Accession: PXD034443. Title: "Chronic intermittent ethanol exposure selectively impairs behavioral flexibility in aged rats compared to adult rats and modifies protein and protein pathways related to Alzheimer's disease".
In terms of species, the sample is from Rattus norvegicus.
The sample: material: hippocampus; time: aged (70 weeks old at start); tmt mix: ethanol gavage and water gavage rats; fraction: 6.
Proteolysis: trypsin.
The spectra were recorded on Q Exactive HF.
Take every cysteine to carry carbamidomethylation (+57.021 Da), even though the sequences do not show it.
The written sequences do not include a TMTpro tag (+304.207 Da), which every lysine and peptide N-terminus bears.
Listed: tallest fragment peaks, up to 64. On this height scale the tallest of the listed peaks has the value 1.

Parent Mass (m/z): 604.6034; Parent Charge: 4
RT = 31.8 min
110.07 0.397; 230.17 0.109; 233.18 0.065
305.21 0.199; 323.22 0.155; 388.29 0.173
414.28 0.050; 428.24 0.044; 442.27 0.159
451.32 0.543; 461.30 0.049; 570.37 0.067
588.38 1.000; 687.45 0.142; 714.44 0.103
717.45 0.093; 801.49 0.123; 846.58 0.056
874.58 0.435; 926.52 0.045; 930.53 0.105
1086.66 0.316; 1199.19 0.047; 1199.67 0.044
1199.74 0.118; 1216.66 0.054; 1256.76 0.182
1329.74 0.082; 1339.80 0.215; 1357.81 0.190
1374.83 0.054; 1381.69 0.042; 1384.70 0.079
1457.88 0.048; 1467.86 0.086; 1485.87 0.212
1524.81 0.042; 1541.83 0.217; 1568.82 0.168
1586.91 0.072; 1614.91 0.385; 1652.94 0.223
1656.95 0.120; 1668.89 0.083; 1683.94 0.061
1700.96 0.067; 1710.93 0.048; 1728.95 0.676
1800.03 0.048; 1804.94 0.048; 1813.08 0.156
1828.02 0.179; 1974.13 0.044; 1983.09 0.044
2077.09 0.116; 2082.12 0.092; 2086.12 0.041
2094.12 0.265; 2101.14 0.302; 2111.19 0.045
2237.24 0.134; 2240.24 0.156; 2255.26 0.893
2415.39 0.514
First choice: HKPDLGTQENVHK
How sure: 99%
PTMs: only the fixed ones
Formula: C88[13C]21H178N24[15N]6O30
Intensity explained: 63%
Bonds covered: 11 of 12
From protein: Phosphatidylinositol transfer protein alpha isoform (Pitpna, P16446)
Observed mass: 2414.384 Da
Fragment ions:
451.32  y1
588.38  y2
687.45  y3
801.49  y4
930.53  y5
1216.66  y8
1329.74  y9
1541.83  y11
1974.13  y12
442.27  b1
874.58  b2
1086.66  b4
1199.74  b5
1256.76  b6
1357.81  b7
1485.87  b8
1614.91  b9
1728.95  b10
1828.02  b11
570.37  y2-18
1524.81  y11-17
1339.80  b7-18
1467.86  b8-18
1710.93  b10-18
414.28  a1
846.58  a2
1586.91  a9
1700.96  a10
1800.03  a11
2415.39  p
110.07  imm. H
305.21  tag ion